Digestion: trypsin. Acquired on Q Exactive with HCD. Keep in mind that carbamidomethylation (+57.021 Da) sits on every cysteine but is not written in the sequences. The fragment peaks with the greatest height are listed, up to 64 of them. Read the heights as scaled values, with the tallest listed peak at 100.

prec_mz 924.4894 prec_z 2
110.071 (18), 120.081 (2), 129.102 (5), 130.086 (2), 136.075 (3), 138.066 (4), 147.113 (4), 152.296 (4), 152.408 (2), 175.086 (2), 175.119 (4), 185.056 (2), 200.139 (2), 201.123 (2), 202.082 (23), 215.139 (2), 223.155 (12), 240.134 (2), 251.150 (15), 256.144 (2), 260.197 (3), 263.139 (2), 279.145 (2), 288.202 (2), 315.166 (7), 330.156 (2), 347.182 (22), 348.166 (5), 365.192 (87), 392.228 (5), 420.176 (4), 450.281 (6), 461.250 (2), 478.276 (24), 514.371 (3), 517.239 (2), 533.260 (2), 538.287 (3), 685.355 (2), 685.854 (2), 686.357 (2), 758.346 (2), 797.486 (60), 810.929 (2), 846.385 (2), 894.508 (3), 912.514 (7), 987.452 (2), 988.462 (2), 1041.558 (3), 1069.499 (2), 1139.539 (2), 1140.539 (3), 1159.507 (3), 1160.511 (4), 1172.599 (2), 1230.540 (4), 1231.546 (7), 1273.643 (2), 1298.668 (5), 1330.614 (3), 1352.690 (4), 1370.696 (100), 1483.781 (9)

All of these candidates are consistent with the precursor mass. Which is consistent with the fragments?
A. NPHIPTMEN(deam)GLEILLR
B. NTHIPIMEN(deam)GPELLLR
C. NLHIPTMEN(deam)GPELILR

C
Compare the matched b and y ions: 3 for A, 7 for B and 14 for C.

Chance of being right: 0.99
Peaks accounted for:
- 175.119: y1
- 288.202: y2
- 514.371: y4
- 797.486: y7
- 912.514: y8
- 1041.558: y9
- 1172.599: y10
- 1273.643: y11
- 1370.696: y12
- 685.854: y12++
- 1483.781: y13
- 810.929: y14++
- 365.192: b3
- 478.276: b4
- 894.508: y8-H2O
- 1352.690: y12-H2O
- 347.182: b3-H2O
- 348.166: b3-NH3
- 461.250: b4-NH3
- 517.239: b9-H2O++
- 200.139: a2
- 450.281: a4
- 223.155: internal-LH-CO
- 251.150: internal-LH
- 110.071: imm(H)
- 686.357: y12++ M+1